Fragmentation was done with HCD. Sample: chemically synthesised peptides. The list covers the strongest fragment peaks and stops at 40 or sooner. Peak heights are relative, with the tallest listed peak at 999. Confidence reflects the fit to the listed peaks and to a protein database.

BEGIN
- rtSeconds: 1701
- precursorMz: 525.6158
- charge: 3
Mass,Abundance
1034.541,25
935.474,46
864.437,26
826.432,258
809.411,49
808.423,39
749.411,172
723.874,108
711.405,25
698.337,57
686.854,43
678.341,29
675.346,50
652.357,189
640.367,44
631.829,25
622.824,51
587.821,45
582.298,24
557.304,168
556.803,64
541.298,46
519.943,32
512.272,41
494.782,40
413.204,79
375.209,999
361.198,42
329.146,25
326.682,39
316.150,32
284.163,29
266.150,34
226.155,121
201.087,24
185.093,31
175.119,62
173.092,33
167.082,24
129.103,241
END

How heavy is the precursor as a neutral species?
1573.826 Da [(m/z − 1.00728) × 3].

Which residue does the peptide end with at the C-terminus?
Arginine (R)

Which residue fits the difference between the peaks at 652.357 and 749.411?
The gap is 97.054, which matches proline (P), residue mass 97.053.

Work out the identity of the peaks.
ion	m/z
y5++	375.209
b8	826.432
y4	652.357
y5	749.411
b2	226.155
y12++	723.874
internal PSVE	413.204
y1	175.119
y10-H2O++	622.824
y11++	675.346
b8-NH3	809.411
y7	935.474
b5	541.298
b6	640.367
y2	361.198
internal PSVEV	512.272
y4++	326.682
b8-H2O	808.423
internal PSV-H2O	266.150
internal SVE	316.150
precursor-NH3+++	519.943
internal PS	185.093
internal PSV	284.163
y6	864.437
y8	1034.541
y10++	631.829
b7	711.405
y9++	582.298
internal PS-H2O	167.082

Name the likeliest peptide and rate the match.
KPSVEVADPKYWR
Posterior probability: 99%

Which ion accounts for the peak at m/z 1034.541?
Peak m/z 1034.541 -> y8: the last 8 residues (VADPKYWR), charge 1+.

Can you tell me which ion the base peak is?
The peak at m/z 375.209 is y5++: the last 5 residues (PKYWR), charge 2+.

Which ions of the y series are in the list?
y1, y2, y4, y5, y6, y7, y8, y9, y10, y11 and y12.